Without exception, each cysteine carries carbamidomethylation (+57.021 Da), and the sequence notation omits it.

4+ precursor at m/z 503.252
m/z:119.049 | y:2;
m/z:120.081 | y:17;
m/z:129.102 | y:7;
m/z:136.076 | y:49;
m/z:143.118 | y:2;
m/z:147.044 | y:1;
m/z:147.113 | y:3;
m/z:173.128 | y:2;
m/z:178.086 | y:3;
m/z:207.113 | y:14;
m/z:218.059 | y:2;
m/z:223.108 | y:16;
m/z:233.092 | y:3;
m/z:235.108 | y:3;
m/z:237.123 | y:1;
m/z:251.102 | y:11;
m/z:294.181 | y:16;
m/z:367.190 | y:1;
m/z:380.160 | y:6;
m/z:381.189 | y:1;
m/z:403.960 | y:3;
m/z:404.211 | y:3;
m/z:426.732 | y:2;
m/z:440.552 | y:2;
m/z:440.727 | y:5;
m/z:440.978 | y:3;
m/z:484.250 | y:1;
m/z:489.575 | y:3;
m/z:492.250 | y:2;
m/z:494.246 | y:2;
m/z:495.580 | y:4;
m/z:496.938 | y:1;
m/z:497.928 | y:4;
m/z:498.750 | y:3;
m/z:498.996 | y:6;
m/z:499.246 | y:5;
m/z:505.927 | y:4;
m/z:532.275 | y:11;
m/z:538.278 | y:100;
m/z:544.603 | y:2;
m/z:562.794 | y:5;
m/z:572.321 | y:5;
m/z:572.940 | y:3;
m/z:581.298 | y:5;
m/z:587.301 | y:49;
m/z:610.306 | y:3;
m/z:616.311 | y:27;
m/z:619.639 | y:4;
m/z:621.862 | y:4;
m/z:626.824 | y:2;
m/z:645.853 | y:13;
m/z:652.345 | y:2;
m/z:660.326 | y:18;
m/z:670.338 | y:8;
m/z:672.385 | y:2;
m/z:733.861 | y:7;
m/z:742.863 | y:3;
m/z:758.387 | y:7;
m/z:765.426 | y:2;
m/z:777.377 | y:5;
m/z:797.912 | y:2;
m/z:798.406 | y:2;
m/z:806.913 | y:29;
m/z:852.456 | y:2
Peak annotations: y1+ +K (147.113); y2+ +F (294.181); y5+ +SRD (652.345); y6+ +L (765.426); y7+ +S (852.456); y7++ (426.732); y10++ +PSH (587.301); y13++ +GER (758.387); y13+++ (505.927); y14++ +P (806.913); y14+++ (538.278); y14++++ (403.960); y15++++ +F (440.727); y16+++ +S (616.311); b2+ +YS (251.102); b15+++ (572.940); y1-H2O+ (129.102); y14-H2O++ (797.912); y14-NH3++ (798.406); b2-H2O+ (233.092); b3-H2O+ (380.160); a2+ (223.108); p-H2O++++ (498.750); p-NH3++++ (498.996); internal-SF-CO (207.113); internal-SF (235.108); F immonium (120.081); Y immonium (136.076); y14++++ M+1 (404.211); y15++++ M+1 (440.978); p-NH3++++ M+1 (499.246)
Best match: YSFPGERPSHSLSRDFK
Estimated probability: 0.99
Alternative assignments: nothing close
Matched intensity: 75% | Bond coverage: 10 of 16 | Measured neutral mass: 2008.979 Da | Stretches of unproven order: G5-R7, P8-H10, S13-D15

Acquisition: Experimental condition: run type: standard. Fragmentation mode: HCD. No biological sample was used; the peptides were synthesised.